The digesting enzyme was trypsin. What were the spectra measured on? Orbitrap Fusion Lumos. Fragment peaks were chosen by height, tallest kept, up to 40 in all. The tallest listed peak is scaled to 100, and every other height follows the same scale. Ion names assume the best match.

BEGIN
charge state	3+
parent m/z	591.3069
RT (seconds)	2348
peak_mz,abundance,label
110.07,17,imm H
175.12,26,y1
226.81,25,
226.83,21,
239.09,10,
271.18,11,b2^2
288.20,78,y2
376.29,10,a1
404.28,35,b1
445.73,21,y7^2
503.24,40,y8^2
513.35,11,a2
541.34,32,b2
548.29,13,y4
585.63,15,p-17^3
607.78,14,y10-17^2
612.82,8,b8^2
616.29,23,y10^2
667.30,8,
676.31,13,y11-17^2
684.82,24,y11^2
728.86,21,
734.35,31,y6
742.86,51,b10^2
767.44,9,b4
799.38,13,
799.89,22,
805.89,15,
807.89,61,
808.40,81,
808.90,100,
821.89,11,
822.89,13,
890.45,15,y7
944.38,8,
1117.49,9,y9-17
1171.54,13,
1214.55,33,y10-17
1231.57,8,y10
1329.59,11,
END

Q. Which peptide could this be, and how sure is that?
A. (tmtpro)-VHPEDRGEMELR
Match probability: 99%